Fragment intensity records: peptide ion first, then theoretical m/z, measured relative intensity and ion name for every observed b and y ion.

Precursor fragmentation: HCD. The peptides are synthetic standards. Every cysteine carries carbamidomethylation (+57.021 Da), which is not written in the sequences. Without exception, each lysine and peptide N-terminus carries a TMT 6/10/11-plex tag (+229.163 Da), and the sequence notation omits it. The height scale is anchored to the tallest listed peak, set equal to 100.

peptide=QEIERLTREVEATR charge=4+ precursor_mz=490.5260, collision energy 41
175.119 57 y(1)
276.167 12 y(2)
347.204 47 y(3)
358.229 55 b(1)
410.902 10 y(10)+++
419.249 12 b(8)+++
430.733 4 y(7)++
443.253 22 b(5)++
462.263 10 b(9)+++
476.246 53 y(4)
481.257 16 y(8)++
487.271 100 b(2)
491.611 17 y(12)+++
495.286 5 b(10)+++
499.795 4 b(6)++
534.625 4 y(13)+++
537.799 32 y(9)++
538.300 39 b(11)+++
550.319 14 b(7)++
561.979 5 b(12)+++
575.315 29 y(5)
595.662 9 b(13)+++
600.355 23 b(3)
680.371 2 y(11)++
704.357 18 y(6)
729.398 15 b(4)
801.434 6 y(13)++
806.946 3 b(11)++

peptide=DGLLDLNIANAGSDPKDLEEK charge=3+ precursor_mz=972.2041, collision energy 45
345.197 39 b(1)
374.226 12 y(4)++
376.276 24 y(1)
402.219 49 b(2)
505.318 16 y(2)
515.303 57 b(3)
610.369 2 y(6)++
628.387 22 b(4)
634.361 8 y(3)
658.895 13 y(7)++
743.414 100 b(5)
747.445 14 y(4)
856.498 14 b(6)
862.472 6 y(5)
970.541 26 b(7)
1083.625 3 b(8)
1154.662 1 b(9)
1316.783 3 y(7)

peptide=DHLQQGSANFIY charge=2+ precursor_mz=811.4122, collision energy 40
182.081 4 y(1)
295.165 3 y(2)
345.197 44 b(1)
454.743 36 b(6)++
482.256 100 b(2)
498.259 16 b(7)++
533.778 5 b(8)++
590.799 9 b(9)++
595.340 63 b(3)
664.333 2 b(10)++
723.399 40 b(4)
851.457 9 b(5)
908.479 4 b(6)
995.511 3 b(7)
1066.548 2 b(8)
1180.591 4 b(9)

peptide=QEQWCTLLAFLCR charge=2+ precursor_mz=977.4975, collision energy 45
175.119 68 y(1)
335.150 17 y(2)
358.229 84 b(1)
448.234 12 y(3)
487.271 81 b(2)
595.302 12 y(4)
615.330 100 b(3)
666.339 15 y(5)
779.423 9 y(6)
801.409 30 b(4)
892.507 10 y(7)
961.440 25 b(5)
993.555 7 y(8)
1062.488 26 b(6)
1153.586 8 y(9)
1175.572 10 b(7)

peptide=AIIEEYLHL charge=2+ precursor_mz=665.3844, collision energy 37
269.161 100 y(2)
301.207 17 b(1)
382.245 7 y(3)
414.291 29 b(2)
527.375 24 b(3)
545.308 2 y(4)
599.837 3 b(8)++
656.418 30 b(4)
785.461 89 b(5)
948.524 61 b(6)
1061.608 23 b(7)

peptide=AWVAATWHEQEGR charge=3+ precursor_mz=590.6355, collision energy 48
175.119 23 y(1)
232.140 40 y(2)
301.207 83 b(1)
361.183 7 y(3)
378.175 8 y(6)++
487.287 100 b(2)
489.242 19 y(4)
586.355 75 b(3)
618.284 32 y(5)
657.392 61 b(4)
728.429 24 b(5)
755.343 17 y(6)
829.477 6 b(6)
941.422 2 y(7)

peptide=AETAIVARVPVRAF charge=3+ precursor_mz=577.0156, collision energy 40
166.086 17 y(1)
237.123 7 y(2)
295.176 4 y(5)++
301.207 7 b(1)
393.224 4 y(3)
430.250 15 b(2)
458.280 2 y(8)++
492.293 7 y(4)
521.316 33 b(8)++
531.298 28 b(3)
570.851 15 b(9)++
589.346 59 y(5)
599.875 4 y(11)++
602.335 100 b(4)
619.377 7 b(10)++
650.398 15 y(12)++
668.911 17 b(11)++
688.414 24 y(6)
714.920 17 y(13)++
715.419 74 b(5)
814.487 13 b(6)
885.524 2 b(7)

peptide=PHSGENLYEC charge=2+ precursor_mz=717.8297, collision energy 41
179.048 39 y(1)
308.091 3 y(2)
369.193 30 b(5)++
426.214 100 b(6)++
464.282 23 b(2)
482.756 12 b(7)++
551.314 9 b(3)
608.335 4 b(4)
737.378 11 b(5)
851.421 30 b(6)
964.505 6 b(7)

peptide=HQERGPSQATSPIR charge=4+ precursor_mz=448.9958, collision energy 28
175.119 10 y(1)
184.118 1 b(1)++
193.132 16 y(3)++
236.648 8 y(4)++
287.171 2 y(5)++
288.203 5 y(2)
312.173 2 b(6)+++
341.184 7 b(7)+++
367.229 11 b(1)
383.870 32 b(8)+++
385.256 69 y(3)
407.549 14 b(9)+++
419.230 4 b(5)++
441.232 12 b(10)+++
470.243 3 b(11)+++
472.288 61 y(4)
511.272 44 b(7)++
573.336 54 y(5)
575.302 100 b(8)++
610.820 64 b(9)++
644.373 23 y(6)
661.344 11 b(10)++
704.860 6 b(11)++
713.873 2 y(13)++

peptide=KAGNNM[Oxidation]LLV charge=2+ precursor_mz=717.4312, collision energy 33
231.170 5 y(2)
415.268 2 b(4)++
472.290 17 b(5)++
545.808 76 b(6)++
587.428 5 b(1)
602.350 100 b(7)++
658.892 67 b(8)++
829.530 2 b(4)
943.573 3 b(5)
1090.608 2 b(6)

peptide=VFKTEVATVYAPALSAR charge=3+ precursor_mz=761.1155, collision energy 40
175.119 63 y(1)
329.239 100 b(1)
333.188 4 y(3)
417.286 7 b(3)++
446.272 4 y(4)
467.810 9 b(4)++
476.307 9 b(2)
517.309 9 y(5)
532.331 85 b(5)++
581.865 38 b(6)++
614.362 42 y(6)
617.384 44 b(7)++
667.908 51 b(8)++
685.399 25 y(7)
717.442 26 b(9)++
798.974 16 b(10)++
834.492 19 b(11)++
848.462 53 y(8)
903.520 7 y(15)++
947.531 24 y(9)
977.054 9 y(16)++
1048.579 24 y(10)
1119.616 34 y(11)
1218.684 15 y(12)
1448.774 10 y(14)

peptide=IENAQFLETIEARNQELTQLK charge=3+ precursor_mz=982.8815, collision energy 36
343.254 68 b(1)
376.276 100 y(1)
472.297 32 b(2)
489.360 26 y(2)
586.340 26 b(3)
617.418 21 y(3)
657.377 21 b(4)
715.420 68 y(10)++
718.466 26 y(4)
779.941 5 y(11)++
785.435 53 b(5)
831.550 21 y(5)
836.483 5 y(12)++
872.975 11 b(13)++
887.007 32 y(13)++
929.997 11 b(14)++
932.504 37 b(6)
951.528 32 y(14)++
994.026 5 b(15)++
1008.070 11 y(15)++
1045.588 21 b(7)
1058.547 21 b(16)++
1081.605 16 y(16)++
1088.651 5 y(7)
1115.089 11 b(17)++
1145.634 16 y(17)++
1165.613 16 b(18)++
1174.631 26 b(8)
1181.152 16 y(18)++
1202.694 16 y(8)
1229.642 26 b(19)++
1238.174 21 y(19)++
1275.678 21 b(9)
1286.184 16 b(20)++
1302.695 42 y(20)++
1388.762 11 b(10)
1744.943 5 b(13)

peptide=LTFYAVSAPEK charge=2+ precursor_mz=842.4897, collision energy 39
343.254 51 b(1)
376.276 48 y(1)
444.302 45 b(2)
505.318 4 y(2)
591.370 37 b(3)
602.371 100 y(3)
673.408 24 y(4)
754.434 37 b(4)
760.440 35 y(5)
825.471 41 b(5)
859.509 14 y(6)
924.539 20 b(6)
930.546 13 y(7)
1011.571 16 b(7)
1082.608 6 b(8)
1093.609 8 y(8)
1240.677 4 y(9)
1341.725 5 y(10)